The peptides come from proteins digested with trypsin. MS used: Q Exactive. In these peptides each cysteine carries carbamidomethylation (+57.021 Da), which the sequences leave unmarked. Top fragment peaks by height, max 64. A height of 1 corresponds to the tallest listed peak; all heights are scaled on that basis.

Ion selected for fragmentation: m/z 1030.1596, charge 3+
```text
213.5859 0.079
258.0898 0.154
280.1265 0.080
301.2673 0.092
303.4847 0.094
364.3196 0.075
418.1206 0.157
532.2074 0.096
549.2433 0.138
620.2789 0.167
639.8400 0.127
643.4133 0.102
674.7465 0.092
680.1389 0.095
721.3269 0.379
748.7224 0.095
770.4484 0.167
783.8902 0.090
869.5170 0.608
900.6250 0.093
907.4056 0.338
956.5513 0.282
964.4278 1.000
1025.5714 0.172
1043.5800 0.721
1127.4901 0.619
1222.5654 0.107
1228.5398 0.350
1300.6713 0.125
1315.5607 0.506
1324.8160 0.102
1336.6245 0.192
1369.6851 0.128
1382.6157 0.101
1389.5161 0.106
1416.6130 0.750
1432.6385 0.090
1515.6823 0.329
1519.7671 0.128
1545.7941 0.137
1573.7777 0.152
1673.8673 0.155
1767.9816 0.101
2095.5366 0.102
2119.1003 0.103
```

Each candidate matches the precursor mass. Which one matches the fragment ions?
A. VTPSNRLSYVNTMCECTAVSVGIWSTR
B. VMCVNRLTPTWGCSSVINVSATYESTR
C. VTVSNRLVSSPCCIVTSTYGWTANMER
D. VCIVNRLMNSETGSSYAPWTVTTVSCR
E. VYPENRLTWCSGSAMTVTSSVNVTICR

C (VTVSNRLVSSPCCIVTSTYGWTANMER). Matched b and y ions by option: 0 for A, 0 for B, 16 for C, 0 for D and 0 for E.

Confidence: confident, 99%
Peak labels: 964.4278 -> y8; 1416.6130 -> y12; 1043.5800 -> b10; 1127.4901 -> y9; 869.5170 -> b8; 1315.5607 -> y11; 721.3269 -> y6; 1228.5398 -> y10; 907.4056 -> y7; 1515.6823 -> y13; 956.5513 -> b9; 1025.5714 -> b10-H2O; 620.2789 -> y5; 770.4484 -> b7; 418.1206 -> PCC internal; 258.0898 -> PC internal; 1573.7777 -> b14; 549.2433 -> y4; 1300.6713 -> b12